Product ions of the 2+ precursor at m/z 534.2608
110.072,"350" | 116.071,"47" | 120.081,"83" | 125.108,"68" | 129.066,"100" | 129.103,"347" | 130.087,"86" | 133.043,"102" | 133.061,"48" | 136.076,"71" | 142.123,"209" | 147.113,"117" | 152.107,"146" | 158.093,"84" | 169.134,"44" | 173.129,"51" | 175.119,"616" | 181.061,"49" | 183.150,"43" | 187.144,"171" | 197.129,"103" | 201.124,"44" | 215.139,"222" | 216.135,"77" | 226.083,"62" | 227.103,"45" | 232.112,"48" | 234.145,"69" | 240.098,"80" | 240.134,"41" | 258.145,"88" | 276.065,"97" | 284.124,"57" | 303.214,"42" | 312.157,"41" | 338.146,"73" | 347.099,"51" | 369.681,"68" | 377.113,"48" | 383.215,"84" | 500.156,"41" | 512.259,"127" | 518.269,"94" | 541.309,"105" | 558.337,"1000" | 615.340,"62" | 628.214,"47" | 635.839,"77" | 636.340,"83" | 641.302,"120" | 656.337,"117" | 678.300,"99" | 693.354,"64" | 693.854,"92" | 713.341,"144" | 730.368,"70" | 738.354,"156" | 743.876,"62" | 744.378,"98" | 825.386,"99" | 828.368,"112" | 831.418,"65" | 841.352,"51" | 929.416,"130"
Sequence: ELSPEEAHR [0.99]
Modified residues: none
Formula: C44H70N14O17
Error: +2.5 ppm
Explained intensity: 28%
Taxon: Mus musculus
Neutral mass: 1066.507 Da
Order taken from the database: E1-L2, A7-H8
Peak annotations: 110.072 (Imm-H) | 158.093 (y1-NH3) | 175.119 (y1) | 215.139 (a2) | 312.157 (b3-H2O) | 338.146 (int(EAH)) | 369.681 (y6^2) | 383.215 (y3) | 512.259 (y4) | 641.302 (y5) | 738.354 (y6) | 825.386 (y7)

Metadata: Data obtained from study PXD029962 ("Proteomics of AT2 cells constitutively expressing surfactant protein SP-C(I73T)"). Species: Mus musculus. Conditions of this sample: strain: C57BL/6J; material: isolated lung alveolar type 2 cells; genotype: Sftpc I73T knock-in (I73T/CreERT). Digestion was done with trypsin. The measurements used Q Exactive HF as the mass spectrometer and HCD for fragmentation.